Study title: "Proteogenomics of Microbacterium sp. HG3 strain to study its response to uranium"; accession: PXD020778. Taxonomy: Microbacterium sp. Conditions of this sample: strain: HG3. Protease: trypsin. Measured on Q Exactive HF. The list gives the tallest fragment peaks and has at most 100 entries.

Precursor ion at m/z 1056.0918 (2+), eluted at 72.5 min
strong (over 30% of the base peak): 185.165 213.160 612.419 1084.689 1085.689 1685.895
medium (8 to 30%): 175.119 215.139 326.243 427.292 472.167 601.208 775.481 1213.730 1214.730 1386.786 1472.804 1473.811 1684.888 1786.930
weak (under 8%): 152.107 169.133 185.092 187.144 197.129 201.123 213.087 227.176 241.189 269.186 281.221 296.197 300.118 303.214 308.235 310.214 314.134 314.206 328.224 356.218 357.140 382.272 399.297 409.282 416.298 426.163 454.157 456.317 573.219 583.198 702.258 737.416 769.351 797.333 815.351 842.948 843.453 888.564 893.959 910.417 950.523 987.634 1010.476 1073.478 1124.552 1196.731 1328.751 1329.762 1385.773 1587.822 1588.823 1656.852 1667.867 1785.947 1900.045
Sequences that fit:
1. VILTPDSGDEPVIYPVLKR (99%)
Modified residues: none
Molecular formula: C97H159N23O29
Calculated monoisotopic mass: 2110.1674 Da
Matched intensity: 72%
Backbone bonds with an ion: 15 of 18
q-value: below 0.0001
Source protein: DNA-directed RNA polymerase subunit beta' (rpoC, A0AAJ5VCT3)
Observed mass: 2110.169 Da
Order taken from the database: V1-I2, P5-D6, P15-V16
Ion assignments: b2 at 213.16, a2 at 185.17, y9 M+1 at 1085.69, y9 at 1084.69, y5 at 612.42, y15 at 1684.89, b3 at 326.24, LT internal at 215.14, y6 at 775.48, y10 M+1 at 1214.73, b4 at 427.29, y13 M+1 at 1473.81, y1 at 175.12, PDSGD internal at 472.17, y10 at 1213.73, PDSGDE internal at 601.21, y13 at 1472.80, y15++ M+1 at 843.45, y7 at 888.56, PD internal at 213.09, LT-CO internal at 187.14, ILT internal at 328.22, PVI internal at 310.21, b4-H2O at 409.28, y12 at 1385.77, PV internal at 197.13, y11 M+1 at 1329.76, PDS internal at 300.12, y3 at 416.30, y15++ at 842.95, y15-NH3 at 1667.87, y11 at 1328.75, y2 at 303.21, IL internal at 227.18, PV-CO internal at 169.13, y16 at 1785.95, a4 at 399.30, y8 at 987.63, PD-CO internal at 185.09, b3-H2O at 308.24, PDSG internal at 357.14, TPD internal at 314.13, b11 at 1124.55